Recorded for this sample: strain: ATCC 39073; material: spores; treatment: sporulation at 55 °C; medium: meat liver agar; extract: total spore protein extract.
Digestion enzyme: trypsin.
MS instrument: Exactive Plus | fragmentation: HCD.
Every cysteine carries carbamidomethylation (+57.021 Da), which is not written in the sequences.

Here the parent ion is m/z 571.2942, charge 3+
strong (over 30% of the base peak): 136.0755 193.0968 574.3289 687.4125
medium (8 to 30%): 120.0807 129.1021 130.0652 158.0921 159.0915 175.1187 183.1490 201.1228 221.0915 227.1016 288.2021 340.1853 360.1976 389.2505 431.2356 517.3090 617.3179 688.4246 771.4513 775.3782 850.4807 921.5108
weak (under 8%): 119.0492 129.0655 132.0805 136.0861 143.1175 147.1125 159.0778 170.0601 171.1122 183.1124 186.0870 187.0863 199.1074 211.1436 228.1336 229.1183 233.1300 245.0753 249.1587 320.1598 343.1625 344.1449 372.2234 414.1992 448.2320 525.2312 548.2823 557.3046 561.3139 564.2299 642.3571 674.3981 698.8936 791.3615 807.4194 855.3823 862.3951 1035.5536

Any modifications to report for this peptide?
No, nothing to report.

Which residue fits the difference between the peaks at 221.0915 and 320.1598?
Spacing 99.0683 -> valine (V), residue mass 99.0684.

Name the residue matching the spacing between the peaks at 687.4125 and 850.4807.
Here the gap is 163.0682, a match for tyrosine (Y) with its residue mass of 163.0633.

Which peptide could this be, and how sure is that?
GYVEDLNAYLGQTLR
Reliability: 99%
Runners-up: none close

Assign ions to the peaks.
136.08 Imm-Y | 574.33 y5 | 687.41 y6 | 193.10 a2 | 175.12 y1 | 221.09 b2 | 850.48 y7 | 288.20 y2 | 201.12 internal VE-CO | 389.25 y3 | 158.09 y1-NH3 | 517.31 y4 | 921.51 y8 | 1035.55 y9 | 344.14 internal VED | 229.12 internal VE | 557.30 y5-NH3 | 862.40 b8 | 320.16 b3 | 186.09 internal NA | 791.36 b7 | 564.23 b5 | 228.13 internal LN | 245.08 internal ED | 171.11 internal LG | 143.12 internal LG-CO | 414.20 internal DLNA | 372.22 y3-NH3 | 343.16 internal DLN

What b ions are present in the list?
b2, b3, b5, b7 and b8.